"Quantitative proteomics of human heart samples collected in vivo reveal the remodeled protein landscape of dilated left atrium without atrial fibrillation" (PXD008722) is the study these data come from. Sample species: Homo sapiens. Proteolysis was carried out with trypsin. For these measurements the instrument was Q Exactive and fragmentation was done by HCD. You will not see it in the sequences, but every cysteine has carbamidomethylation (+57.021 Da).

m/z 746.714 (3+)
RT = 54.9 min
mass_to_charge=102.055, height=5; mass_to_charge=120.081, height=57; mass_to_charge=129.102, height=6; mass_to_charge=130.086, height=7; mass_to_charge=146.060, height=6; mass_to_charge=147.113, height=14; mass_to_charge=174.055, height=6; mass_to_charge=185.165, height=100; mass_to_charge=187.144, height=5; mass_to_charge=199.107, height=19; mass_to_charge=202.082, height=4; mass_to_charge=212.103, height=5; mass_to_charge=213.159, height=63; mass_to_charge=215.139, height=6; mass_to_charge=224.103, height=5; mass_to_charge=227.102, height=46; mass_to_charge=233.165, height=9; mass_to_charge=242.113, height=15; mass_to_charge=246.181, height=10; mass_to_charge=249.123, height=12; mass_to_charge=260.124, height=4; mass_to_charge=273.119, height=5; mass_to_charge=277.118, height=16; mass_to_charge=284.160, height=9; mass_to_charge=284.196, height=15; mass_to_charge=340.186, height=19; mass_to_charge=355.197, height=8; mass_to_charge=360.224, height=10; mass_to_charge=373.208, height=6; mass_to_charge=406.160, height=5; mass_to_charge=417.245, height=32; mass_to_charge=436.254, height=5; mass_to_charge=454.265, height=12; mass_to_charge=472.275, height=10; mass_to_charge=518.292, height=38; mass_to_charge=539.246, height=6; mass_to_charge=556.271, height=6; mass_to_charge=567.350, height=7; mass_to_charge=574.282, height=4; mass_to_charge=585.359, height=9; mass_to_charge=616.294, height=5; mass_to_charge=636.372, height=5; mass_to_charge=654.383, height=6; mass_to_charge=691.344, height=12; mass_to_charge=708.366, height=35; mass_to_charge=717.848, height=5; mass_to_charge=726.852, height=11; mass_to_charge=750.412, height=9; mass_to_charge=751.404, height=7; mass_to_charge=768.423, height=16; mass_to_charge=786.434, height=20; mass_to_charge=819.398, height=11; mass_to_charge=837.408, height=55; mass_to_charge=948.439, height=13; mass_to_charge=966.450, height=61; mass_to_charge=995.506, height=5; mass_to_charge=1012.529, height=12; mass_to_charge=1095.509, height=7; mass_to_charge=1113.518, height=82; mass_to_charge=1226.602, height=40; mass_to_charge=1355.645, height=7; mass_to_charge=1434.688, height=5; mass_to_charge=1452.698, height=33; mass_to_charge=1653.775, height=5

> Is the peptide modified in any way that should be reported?
Yes, it is modified: oxidation to kynurenine on W15.

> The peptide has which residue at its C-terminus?
K = lysine.

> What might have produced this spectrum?
IVASTLSNPELFEEW(+3.99)TGNVK
Posterior probability: 90%
Lower-ranked matches: n/a

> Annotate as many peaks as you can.
102.055 [imm(E)]; 120.081 [imm(F)]; 129.102 [y1-H2O]; 130.086 [y1-NH3]; 147.113 [y1]; 185.165 [a2]; 187.144 [internal-TL-CO]; 199.107 [internal-PE-CO]; 202.082 [internal-SN]; 212.103 [internal-NP]; 213.159 [b2]; 215.139 [internal-TL]; 227.102 [internal-PE]; 242.113 [internal-AST-H2O]; 246.181 [y2]; 249.123 [internal-FE-CO]; 260.124 [internal-AST]; 273.119 [internal-TGN]; 277.118 [internal-FE]; 284.196 [b3]; 340.186 [internal-PEL]; 360.224 [y3]; 373.208 [internal-ASTL]; 406.160 [internal-FEE]; 417.245 [y4]; 454.265 [b5-H2O]; 472.275 [b5]; 518.292 [y5]; 567.350 [b6-H2O]; 585.359 [b6]; 616.294 [internal-PELFE]; 654.383 [b7-H2O]; 691.344 [y6-NH3]; 708.366 [y6]; 717.848 [y12-H2O++]; 726.852 [y12++]; 768.423 [b8-H2O]; 786.434 [b8]; 819.398 [y7-H2O]; 837.408 [y7]; 948.439 [y8-H2O]; 966.450 [y8]; 995.506 [b10-NH3]; 1012.529 [b10]; 1095.509 [y9-H2O]; 1113.518 [y9]; 1226.602 [y10]; 1355.645 [y11]; 1434.688 [y12-H2O]; 1452.698 [y12]; 1653.775 [y14]